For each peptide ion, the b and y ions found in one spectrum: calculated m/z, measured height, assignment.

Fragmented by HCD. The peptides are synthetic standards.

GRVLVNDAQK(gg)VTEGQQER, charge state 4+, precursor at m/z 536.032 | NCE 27
175.12	17	y1+
263.18	7	b5++
280.64	4	y4++
304.16	22	y2+
309.15	9	y5++
313.20	8	b3+
320.20	8	b6++
377.71	39	b7++
413.23	14	b8++
424.20	8	y7++
426.28	59	b4+
432.22	59	y3+
473.73	9	y8++
477.26	4	b9++
525.35	79	b5+
560.28	23	y4+
594.80	30	y9++
598.33	12	b10++
617.30	100	y5+
639.39	25	b6+
647.86	8	b11++
656.34	8	b17+++
658.83	26	y10++
694.35	16	y11++
746.34	47	y6+
751.86	7	y12++
754.42	98	b7+
825.46	25	b8+
847.39	73	y7+
946.46	28	y8+
953.52	15	b9+

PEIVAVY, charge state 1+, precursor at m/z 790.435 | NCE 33
182.08	2	y1+
227.10	100	b2+
281.15	4	y2+
340.19	100	b3+
352.19	3	y3+
439.26	31	b4+
510.29	44	b5+
564.34	2	y5+
609.36	7	b6+

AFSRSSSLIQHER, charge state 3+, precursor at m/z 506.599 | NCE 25
175.12	10	y1+
219.11	3	b2+
221.11	7	y3++
285.14	14	y4++
304.16	9	y2+
341.69	26	y5++
362.17	2	b7++
398.23	6	y6++
418.72	13	b8++
441.22	56	y3+
475.26	6	b9++
528.78	2	y9++
539.29	2	b10++
569.28	98	y4+
607.82	10	b11++
636.31	2	b6+
650.34	45	y11++
672.34	12	b12++
682.36	31	y5+
723.34	30	b7+
723.88	15	y12++
836.43	100	b8+
949.51	26	b9+
1077.57	7	b10+

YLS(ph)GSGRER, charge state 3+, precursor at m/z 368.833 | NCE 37
175.12	100	y1+
230.63	2	y3++
259.15	13	y4++
302.66	15	y5++
304.16	24	y2+
331.17	69	y6++
517.28	3	y4+
604.32	4	y5+
661.34	5	y6+

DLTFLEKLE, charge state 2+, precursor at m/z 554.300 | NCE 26
148.06	42	y1+
229.12	100	b2+
261.14	18	y2+
330.17	75	b3+
389.24	30	y3+
389.72	10	y6++
424.23	3	b7++
440.24	57	y7++
477.23	12	b4+
518.28	62	y4+
590.32	10	b5+
631.37	100	y5+
719.36	8	b6+
778.43	73	y6+
847.46	5	b7+
879.48	62	y7+
960.54	15	b8+

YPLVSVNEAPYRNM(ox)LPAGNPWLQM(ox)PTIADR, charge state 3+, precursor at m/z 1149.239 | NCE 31
175.12	70	y1+
261.12	100	b2+
361.18	17	y3+
374.21	98	b3+
473.28	62	b4+
474.27	19	y4+
560.31	13	b5+
672.37	100	y6+
773.42	9	b7+
819.40	21	y7+
825.90	15	b14++
841.92	11	y15++
882.44	13	b15++
947.46	32	y8+
973.50	9	b9+
1060.55	34	y9+
1237.11	23	y21++
1246.62	9	y10+
1272.63	15	y22++
1343.68	40	y11+
1387.68	11	b24++
1394.17	21	y24++
1443.70	11	y25++
1487.22	32	y26++
1514.74	6	y13+
1536.76	13	y27++
1682.83	13	y15+
1763.88	6	b15+